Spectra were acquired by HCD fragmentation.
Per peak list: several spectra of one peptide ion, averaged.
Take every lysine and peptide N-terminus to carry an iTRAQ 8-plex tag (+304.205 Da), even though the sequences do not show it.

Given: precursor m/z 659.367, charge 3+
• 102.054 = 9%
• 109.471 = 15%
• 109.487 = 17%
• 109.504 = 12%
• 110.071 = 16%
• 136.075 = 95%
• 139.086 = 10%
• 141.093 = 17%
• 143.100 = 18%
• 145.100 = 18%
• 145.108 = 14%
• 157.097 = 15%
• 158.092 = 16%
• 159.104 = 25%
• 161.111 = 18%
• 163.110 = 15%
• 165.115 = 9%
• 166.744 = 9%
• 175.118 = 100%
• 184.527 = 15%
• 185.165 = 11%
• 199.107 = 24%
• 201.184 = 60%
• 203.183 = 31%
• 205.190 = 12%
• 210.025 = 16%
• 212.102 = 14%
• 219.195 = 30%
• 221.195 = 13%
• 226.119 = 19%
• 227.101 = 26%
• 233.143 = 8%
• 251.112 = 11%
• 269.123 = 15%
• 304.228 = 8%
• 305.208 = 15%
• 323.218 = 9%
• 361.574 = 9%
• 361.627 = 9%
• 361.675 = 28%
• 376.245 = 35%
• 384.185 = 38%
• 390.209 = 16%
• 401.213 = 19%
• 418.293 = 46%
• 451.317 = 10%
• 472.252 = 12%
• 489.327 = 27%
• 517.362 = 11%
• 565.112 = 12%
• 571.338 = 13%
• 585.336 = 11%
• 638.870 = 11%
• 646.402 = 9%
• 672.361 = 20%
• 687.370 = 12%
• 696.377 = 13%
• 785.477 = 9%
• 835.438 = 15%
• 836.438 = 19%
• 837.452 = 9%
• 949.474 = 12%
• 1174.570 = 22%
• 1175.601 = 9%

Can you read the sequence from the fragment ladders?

The neutral mass of the precursor (m/z 659.367, 3+) is 1975.079 Da.

y ions in order from the C-terminus, measured from water plus a proton (19.018):
y1 175.118: +156.100 = R
y3 401.213: +226.095 = possibly E + P (order not shown)
y4 472.252: +71.039 = A
y5 585.336: +113.084 = L/I
y6 672.361: +87.025 = S
y7 835.438: +163.077 = Y
y8 949.474: +114.036 = N
y10 1174.570: +225.096 = possibly P + Q (order not shown)
Taking the last y ion from MH+ leaves 801.52 = a gap, left open

Take a proton (1.007) as the start and read the b series from the N-terminus:
b1 418.293: +417.286 = L/I with the terminal +304.21
b2 517.362: +99.069 = V
b3 646.402: +129.040 = E

Joining the ladders at b 646.402 and y 1174.570: 156.12 = R

From these steps alone: LVER[225.096]NYSLA[226.095]R. I and L are not distinguished.

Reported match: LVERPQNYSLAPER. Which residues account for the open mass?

PQ weighs 225.111, for the gap of 225.096.
PE weighs 226.095, for the gap of 226.095.
Calculated mass 1975.079 Da; observed 1975.079 Da.

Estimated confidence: 0.99
Peaks accounted for: imm(E) (102.054), imm(Y) (136.075), y1-NH3 (158.092), y1 (175.118), tag ion (305.208), y3-NH3 (384.185), y3 (401.213), b1 (418.293), y4 (472.252), b2 (517.362), b7^2 (571.338), y5 (585.336), b3 (646.402), y6 (672.361), b9-H2O^2 (687.370), b9^2 (696.377), b4-NH3 (785.477), y7 (835.438), y8 (949.474), y10 (1174.570)